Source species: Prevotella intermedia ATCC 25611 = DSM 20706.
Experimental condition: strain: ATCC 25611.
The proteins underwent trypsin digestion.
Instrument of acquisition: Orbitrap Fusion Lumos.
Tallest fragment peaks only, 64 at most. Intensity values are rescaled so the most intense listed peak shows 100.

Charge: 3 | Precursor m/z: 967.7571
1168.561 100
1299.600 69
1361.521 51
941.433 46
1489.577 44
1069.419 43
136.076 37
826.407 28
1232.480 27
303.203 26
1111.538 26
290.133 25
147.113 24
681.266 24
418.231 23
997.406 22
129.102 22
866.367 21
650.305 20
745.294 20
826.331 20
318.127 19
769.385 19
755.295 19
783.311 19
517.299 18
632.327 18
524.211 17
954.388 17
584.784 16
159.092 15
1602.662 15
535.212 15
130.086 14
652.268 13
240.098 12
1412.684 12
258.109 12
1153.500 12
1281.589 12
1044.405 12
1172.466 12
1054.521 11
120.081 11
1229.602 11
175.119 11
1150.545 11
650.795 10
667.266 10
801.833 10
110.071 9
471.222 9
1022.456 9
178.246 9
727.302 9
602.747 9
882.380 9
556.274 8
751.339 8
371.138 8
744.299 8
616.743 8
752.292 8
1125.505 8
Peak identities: 110.071 is immonium H | 129.102 is y1-H2O | 130.086 is y1-NH3 | 136.076 is immonium Y | 147.113 is y1 | 159.092 is immonium W | 240.098 is internal-EQ-H2O | 258.109 is internal-EQ | 290.133 is a2 | 303.203 is y3 | 318.127 is b2 | 418.231 is y4 | 471.222 is y9++ | 517.299 is y5 | 535.212 is b9++ | 556.274 is y11++ | 584.784 is y12++ | 616.743 is b10++ | 632.327 is y6 | 650.305 is y13++ | 681.266 is b11++ | 727.302 is a6 | 745.294 is b12++ | 755.295 is b6 | 769.385 is y7 | 801.833 is b13++ | 826.331 is b7 | 826.407 is y8 | 941.433 is y9 | 954.388 is b8 | 1054.521 is y10 | 1069.419 is b9 | 1111.538 is y11 | 1150.545 is y12-H2O | 1168.561 is y12 | 1232.480 is b10 | 1281.589 is y13-H2O | 1299.600 is y13 | 1361.521 is b11 | 1412.684 is y14 | 1489.577 is b12 | 1602.662 is b13
Best candidate: MWDNAHAQDYEQIMGGIDGHDVN[Deamidated]GVK
Estimated probability: 0.99
Chemical formula: C123H181N35O43S2
Monoisotopic mass: 2900.2494 Da
Mass error: +0.0 ppm
Intensity explained: 79%
Bonds covered: 20 of 25
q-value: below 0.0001
Protein: DUF2723 domain-containing protein (CLI71_05220, A0A2A6EG61)
Protein positions: 459-484
Order not shown by the fragments: M1-W2, D3-H6, G24-V25